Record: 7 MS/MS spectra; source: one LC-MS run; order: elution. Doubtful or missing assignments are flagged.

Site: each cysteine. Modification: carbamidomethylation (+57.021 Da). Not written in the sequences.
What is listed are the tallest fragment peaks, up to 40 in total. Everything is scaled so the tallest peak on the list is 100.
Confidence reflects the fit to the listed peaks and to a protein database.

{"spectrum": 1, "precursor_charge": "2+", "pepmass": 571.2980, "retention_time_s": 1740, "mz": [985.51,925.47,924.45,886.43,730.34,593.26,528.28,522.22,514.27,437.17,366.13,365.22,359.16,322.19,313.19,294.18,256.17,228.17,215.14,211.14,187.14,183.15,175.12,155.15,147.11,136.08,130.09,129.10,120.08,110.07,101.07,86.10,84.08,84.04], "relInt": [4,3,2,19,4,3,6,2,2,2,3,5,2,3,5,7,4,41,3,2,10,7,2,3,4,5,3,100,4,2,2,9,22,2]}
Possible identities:
#1 QIVYGEYAAK - 60%
#2 GVVM(+15.99)FDTKTK - 10%
#3 none of these - 30%
What each peak is (best match): 129.10 [y1-H2O], 84.08 [immonium K-NH3], 86.10 [immonium L/I], 136.08 [immonium Y], 147.11 [y1], 130.09 [y1-NH3], 924.45 [b8], 101.07 [a1], 84.04 [immonium E-H2O]

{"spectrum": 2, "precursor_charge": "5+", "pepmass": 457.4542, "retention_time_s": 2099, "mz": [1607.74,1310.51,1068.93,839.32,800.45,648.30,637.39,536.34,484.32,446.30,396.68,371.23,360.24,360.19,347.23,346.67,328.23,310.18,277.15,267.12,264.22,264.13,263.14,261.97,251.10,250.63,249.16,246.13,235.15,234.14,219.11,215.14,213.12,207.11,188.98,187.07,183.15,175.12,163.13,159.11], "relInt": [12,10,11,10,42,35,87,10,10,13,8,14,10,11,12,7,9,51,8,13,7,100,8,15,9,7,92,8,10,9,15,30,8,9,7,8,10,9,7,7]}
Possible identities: no confident match

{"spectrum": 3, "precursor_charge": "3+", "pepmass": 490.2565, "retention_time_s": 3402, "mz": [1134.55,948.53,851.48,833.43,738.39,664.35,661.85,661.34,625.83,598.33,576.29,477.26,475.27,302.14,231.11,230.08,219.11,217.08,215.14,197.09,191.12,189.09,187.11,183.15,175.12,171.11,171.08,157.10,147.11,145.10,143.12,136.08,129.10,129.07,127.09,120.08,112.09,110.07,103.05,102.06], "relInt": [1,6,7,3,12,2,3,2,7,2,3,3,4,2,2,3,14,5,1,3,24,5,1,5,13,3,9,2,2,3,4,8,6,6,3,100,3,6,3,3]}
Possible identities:
#1 FAVSDVNELYRR - 90%
Theoretical neutral mass: 1467.7470 Da
From protein: Bifunctional DNA-directed RNA polymerase subunit beta-beta' (rpoBC, O25806)
Order taken from the database: S4-D5, V6-R11
What each peak is: 120.08 [immonium F], 191.12 [a2], 219.11 [b2], 175.12 [y1], 136.08 [immonium Y], 625.83 [y10²⁺], 143.12 [AV-CO internal], 475.27 [y7²⁺], 112.09 [immonium R-NH3], 102.06 [immonium E], 576.29 [y9²⁺], 171.11 [AV internal], 833.43 [y6-NH3], 477.26 [y3-NH3], 302.14 [VSD internal], 661.34 [y11²⁺], 1134.55 [y9-NH3], 187.11 [VS internal]

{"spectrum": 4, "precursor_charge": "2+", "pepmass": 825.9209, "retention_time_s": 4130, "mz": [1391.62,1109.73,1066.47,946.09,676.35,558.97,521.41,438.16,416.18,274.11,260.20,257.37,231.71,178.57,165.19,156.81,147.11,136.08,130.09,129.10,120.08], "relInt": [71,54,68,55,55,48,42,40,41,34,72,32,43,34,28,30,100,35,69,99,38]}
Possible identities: unknown

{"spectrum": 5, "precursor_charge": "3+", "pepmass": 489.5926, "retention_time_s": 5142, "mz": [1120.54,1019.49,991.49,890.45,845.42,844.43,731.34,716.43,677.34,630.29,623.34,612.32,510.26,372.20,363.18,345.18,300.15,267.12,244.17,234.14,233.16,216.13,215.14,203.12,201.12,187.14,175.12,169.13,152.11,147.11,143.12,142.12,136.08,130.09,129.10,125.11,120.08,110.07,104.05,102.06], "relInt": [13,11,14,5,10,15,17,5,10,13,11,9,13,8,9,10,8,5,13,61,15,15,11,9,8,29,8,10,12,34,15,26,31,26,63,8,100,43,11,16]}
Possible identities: unknown

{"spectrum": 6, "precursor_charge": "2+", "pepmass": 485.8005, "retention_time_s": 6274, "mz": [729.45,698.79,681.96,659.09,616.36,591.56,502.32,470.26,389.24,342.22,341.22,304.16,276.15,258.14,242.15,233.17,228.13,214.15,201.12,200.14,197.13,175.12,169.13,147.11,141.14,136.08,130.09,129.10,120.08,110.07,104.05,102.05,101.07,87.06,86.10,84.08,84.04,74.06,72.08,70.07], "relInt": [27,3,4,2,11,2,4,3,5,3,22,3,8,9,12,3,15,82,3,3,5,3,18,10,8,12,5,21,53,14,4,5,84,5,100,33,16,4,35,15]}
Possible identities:
#1 KIDPKLEK - 75%
#2 PKIKDLEK - 15%
#3 none of these - 10%
What each peak is (best match): 86.10 [immonium L/I], 84.08 [immonium K-NH3], 129.10 [y1-H2O], 84.04 [immonium E-H2O], 70.07 [immonium P], 147.11 [y1], 258.14 [y2-H2O], 276.15 [y2], 389.24 [y3], 102.05 [immonium E], 130.09 [y1-NH3]

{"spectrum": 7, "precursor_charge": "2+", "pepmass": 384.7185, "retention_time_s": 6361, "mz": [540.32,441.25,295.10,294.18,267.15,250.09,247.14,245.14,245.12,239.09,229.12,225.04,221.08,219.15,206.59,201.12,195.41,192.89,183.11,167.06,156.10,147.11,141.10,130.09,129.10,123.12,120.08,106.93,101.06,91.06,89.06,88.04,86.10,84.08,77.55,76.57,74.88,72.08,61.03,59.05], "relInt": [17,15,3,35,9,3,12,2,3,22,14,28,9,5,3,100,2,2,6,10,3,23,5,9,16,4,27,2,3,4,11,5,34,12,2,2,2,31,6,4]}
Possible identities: unassigned

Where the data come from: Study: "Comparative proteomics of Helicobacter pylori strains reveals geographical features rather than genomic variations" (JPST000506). The study profiles the whole proteomes of 7 Helicobacter pylori strains by LC-MS/MS. It searches the data against a non-redundant tryptic peptide database built from 52 sequenced H. pylori genomes, so that strains without a sequenced genome can also be analysed. Strains are clustered by proteome profile and compared with genome-based clustering, and phosphorylation sites are identified. The digestion used trypsin.